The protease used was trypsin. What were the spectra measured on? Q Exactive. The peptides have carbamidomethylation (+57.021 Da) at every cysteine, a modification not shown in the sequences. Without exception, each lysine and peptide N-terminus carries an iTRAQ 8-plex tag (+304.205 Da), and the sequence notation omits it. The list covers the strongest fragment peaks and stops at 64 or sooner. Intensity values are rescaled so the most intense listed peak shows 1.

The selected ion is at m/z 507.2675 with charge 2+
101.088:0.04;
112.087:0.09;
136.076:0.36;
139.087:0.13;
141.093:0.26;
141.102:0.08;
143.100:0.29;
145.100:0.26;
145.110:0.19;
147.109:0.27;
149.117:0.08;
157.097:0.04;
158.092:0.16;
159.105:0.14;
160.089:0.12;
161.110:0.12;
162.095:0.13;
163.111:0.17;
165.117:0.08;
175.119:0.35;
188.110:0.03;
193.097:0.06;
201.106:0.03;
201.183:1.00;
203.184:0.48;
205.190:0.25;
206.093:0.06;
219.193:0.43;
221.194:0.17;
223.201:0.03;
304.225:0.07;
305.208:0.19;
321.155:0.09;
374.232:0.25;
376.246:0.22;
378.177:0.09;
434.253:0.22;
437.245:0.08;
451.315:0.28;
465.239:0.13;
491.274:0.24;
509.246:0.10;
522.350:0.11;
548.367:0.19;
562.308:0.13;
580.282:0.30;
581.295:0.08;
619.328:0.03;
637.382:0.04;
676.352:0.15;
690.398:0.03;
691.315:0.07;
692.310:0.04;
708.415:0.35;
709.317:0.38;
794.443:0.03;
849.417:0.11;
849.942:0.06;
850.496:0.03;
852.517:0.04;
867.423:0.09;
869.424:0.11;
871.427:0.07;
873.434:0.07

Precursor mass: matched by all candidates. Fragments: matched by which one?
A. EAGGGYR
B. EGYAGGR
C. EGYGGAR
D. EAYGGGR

A: EAGGGYR. Ion types: b and y; matched: 7 for A, 4 for B, 4 for C and 4 for D.

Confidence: 0.99
Interpreted peaks:
112.09	immonium R-NH3
136.08	immonium Y
158.09	y1-NH3
175.12	y1
305.21	tag ion
321.16	y2-NH3
378.18	y3-NH3
434.25	b1
509.25	y5
562.31	b3
580.28	y6
619.33	b4
676.35	b5